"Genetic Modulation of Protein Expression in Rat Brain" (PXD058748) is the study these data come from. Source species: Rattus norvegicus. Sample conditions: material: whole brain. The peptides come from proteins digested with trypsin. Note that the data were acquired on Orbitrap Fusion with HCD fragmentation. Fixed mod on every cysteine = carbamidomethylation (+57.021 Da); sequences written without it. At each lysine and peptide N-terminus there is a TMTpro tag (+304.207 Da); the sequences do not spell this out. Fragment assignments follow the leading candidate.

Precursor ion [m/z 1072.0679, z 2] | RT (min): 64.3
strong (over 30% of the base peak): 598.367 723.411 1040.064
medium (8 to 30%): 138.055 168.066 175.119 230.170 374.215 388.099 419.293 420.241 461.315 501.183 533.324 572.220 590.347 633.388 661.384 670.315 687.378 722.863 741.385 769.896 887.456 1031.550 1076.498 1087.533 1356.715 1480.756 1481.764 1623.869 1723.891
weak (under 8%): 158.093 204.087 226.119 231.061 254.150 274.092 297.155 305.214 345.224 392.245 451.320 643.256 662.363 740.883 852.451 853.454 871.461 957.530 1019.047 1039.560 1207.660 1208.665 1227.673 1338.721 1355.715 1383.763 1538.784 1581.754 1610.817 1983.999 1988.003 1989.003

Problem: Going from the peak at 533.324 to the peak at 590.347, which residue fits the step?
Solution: Observed difference: 57.023. Matching residue: glycine (G). Residue mass: 57.021.

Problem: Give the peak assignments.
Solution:
- 175.119: y1 +R
- 374.215: y3 +AQ
- 687.378: y6 +LAE
- 887.456: y8 +AE
- 1087.533: y10 +AE
- 1610.817: y16
- 1723.891: y17 +L
- 420.241: b1 +D
- 533.324: b2 +L
- 590.347: b3 +G
- 661.384: b4 +A
- 957.530: b7 +PQA
- 158.093: y1-NH3
- 853.454: y17-H2O 2+
- 1623.869: b14-NH3
- 392.245: a1
- 633.388: a4
- 226.119: internal-GAP
- 297.155: internal-APQ
- 305.214: intact tag

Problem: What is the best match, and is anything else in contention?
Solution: DLGAPQAVAEAELAEAQR
ID confidence: secure

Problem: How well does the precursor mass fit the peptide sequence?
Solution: From the calculated m/z, 1072.0694, an error of -1.4 ppm follows.

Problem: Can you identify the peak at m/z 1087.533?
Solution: The peak at m/z 1087.533 belongs to y10, i.e. the last 10 residues (AEAELAEAQR), charge 1+.